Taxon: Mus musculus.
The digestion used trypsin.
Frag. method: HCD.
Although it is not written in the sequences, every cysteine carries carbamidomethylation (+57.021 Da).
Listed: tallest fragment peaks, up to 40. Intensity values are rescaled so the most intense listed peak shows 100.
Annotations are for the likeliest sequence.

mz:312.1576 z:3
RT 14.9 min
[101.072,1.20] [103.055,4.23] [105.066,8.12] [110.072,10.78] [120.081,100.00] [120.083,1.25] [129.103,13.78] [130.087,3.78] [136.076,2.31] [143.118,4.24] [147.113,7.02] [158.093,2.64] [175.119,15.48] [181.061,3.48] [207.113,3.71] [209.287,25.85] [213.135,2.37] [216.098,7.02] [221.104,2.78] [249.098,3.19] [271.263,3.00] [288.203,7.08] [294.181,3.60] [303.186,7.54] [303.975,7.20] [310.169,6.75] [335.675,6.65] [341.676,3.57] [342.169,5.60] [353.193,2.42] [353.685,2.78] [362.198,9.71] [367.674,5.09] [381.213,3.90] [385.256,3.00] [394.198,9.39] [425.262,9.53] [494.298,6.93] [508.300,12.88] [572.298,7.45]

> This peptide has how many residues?
Length: 7 residues.

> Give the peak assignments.
175.12 -> y1 +R | 288.20 -> y2 +L | 425.26 -> y3 +H | 213.14 -> y3^2 | 572.30 -> y4 +M(ox) | 394.20 -> y6^2 +SQ | 158.09 -> y1-NH3 | 508.30 -> y4-CH4SO | 342.17 -> y5-NH3^2 | 362.20 -> y6-CH4SO^2 | 207.11 -> a2 | 216.10 -> internal SQ | 101.07 -> imm Q | 110.07 -> imm H | 120.08 -> imm F

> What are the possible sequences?
  FSQM(ox)HLR [very high, 99%]

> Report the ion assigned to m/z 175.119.
At m/z 175.119: y1, corresponding to the last residue (R), charge 1+.

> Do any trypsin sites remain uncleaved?
Missed cleavages: none.

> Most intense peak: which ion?
The annotation at m/z 120.081 is imm F, which stands for the immonium ion of phenylalanine.